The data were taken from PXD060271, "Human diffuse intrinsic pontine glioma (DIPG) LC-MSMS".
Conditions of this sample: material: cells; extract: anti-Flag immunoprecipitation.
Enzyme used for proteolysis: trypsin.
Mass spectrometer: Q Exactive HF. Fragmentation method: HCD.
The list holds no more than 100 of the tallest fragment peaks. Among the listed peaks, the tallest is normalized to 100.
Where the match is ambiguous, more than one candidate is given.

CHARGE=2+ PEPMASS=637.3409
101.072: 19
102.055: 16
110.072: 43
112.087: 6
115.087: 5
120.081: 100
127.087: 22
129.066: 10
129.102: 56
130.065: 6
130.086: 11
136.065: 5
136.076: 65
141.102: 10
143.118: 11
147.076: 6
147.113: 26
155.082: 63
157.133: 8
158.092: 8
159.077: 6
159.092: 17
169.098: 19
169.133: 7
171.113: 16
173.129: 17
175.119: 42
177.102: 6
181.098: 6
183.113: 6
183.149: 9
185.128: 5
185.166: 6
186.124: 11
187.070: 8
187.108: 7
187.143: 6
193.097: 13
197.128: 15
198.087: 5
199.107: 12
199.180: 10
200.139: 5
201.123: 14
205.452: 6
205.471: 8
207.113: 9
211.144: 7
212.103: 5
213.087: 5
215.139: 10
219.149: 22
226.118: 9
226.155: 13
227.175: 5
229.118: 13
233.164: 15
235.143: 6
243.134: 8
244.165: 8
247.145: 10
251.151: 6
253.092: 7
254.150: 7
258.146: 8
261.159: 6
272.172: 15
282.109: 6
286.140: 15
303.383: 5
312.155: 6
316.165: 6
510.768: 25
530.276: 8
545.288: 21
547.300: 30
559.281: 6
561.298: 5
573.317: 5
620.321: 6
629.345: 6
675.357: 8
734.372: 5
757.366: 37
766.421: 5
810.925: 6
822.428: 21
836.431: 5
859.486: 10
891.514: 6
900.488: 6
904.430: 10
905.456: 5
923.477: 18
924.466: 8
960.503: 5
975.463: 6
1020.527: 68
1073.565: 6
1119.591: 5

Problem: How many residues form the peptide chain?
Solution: Number of residues: 11.

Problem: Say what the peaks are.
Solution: y1 (175.119); y4 (547.300); y5 (675.357); y6 (822.428); y7 (923.477); y8 (1020.527); y8++ (510.768); y9 (1119.591); b2 (155.082); b3 (254.150); y1-NH3 (158.092); y4-NH3 (530.276); y7-H2O (905.456); a2 (127.087); a3 (226.155); imm(Q) (101.072); imm(R-NH3) (112.087); imm(F) (120.081)

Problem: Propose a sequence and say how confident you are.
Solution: GPVPTFQPFQR - very high, 99%

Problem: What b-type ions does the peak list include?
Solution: b2 and b3.

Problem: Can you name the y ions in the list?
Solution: y1, y4, y5, y6, y7, y8 and y9.

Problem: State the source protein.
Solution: Negative elongation factor E (NELFE, P18615), residues 102 to 112.

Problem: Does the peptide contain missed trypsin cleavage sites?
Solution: The peptide contains none.